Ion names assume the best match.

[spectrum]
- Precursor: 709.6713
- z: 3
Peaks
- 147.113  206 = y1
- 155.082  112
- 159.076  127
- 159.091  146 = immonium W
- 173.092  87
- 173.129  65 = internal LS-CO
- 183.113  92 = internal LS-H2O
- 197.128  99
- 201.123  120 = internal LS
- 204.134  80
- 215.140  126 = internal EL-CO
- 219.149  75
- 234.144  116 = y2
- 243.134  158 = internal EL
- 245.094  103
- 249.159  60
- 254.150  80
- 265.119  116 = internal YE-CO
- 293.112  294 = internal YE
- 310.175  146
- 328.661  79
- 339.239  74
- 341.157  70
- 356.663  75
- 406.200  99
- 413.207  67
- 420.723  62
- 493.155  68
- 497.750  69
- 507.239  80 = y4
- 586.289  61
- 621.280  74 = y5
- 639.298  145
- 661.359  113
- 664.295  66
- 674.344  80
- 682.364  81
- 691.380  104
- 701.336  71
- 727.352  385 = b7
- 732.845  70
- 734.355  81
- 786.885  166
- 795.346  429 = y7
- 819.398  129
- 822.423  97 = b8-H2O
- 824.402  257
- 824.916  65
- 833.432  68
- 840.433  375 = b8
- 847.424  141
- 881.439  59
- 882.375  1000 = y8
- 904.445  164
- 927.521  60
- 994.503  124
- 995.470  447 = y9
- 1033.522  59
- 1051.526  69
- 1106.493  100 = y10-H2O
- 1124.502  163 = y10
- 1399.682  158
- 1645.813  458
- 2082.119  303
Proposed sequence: QWAQAAAIYELSSSNSE(cam)SK (fair, 75%)
Measured neutral mass: 2125.992 Da

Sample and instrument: The material is from Flavobacterium johnsoniae. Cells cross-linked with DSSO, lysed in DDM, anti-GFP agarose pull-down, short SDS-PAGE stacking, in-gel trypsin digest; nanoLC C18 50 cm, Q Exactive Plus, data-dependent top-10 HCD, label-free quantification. The sample: strain: CJ1827 (streptomycin-resistant derivative of ATCC 17061); material: cell lysate; medium: Casitone Yeast Extract (CYE); extract: anti-GFP co-immunoprecipitation after DSSO cross-linking. Proteins were cut into peptides with trypsin. The experiment used Q Exactive Plus as its mass spectrometer. The software merged each recognised isotope cluster into one peak at charge 1.